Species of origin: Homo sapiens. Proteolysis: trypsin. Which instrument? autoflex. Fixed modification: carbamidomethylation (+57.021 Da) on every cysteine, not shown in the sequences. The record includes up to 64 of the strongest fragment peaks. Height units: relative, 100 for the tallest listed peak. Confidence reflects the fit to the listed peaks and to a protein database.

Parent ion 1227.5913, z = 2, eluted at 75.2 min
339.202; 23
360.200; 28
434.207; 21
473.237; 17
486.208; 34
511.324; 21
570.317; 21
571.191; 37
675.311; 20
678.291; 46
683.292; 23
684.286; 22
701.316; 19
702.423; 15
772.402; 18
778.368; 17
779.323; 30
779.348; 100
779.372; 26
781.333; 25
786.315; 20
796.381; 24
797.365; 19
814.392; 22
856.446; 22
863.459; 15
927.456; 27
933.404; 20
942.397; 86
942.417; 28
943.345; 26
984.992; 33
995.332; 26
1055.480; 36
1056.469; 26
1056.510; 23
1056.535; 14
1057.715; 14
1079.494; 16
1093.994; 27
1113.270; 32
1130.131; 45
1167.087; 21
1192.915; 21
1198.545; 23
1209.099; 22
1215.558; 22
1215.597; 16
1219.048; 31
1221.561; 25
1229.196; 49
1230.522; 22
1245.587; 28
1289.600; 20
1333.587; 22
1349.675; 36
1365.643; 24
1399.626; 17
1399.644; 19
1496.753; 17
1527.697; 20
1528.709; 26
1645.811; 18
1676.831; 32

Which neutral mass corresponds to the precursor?
The calculation (m/z − 1.00728) × 2 returns 2453.168 Da.

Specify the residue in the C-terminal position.
It is arginine (R).

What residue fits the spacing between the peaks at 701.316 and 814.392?
The gap comes to 113.076. The residue that fits is leucine or isoleucine (L/I), residue mass 113.084.

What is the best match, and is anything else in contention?
LNEESGALLQCALLYTSCAGQR
Reliability: high
Alternatives: none

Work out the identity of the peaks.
{"y(3)": 360.200, "y(6)": 678.291, "y(7)": 779.348, "y(8)": 942.417, "y(9)": 1055.480, "y(12)": 1399.644, "y(13)": 1527.697, "y(18)++": 984.992, "b(7)": 701.316, "b(8)": 814.392, "b(11)": 1215.558, "b(7)-H2O": 683.292, "b(7)-NH3": 684.286, "b(8)-H2O": 796.381, "b(8)-NH3": 797.365, "b(11)-NH3": 1198.545, "y(13) M+1": 1528.709}

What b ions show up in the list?
b7, b8 and b11.

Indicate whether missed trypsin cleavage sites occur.
None were missed.

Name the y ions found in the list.
y3, y6, y7, y8, y9, y12, y13 and y18.

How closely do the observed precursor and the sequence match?
Calc. m/z 1227.5912, error +0.1 ppm.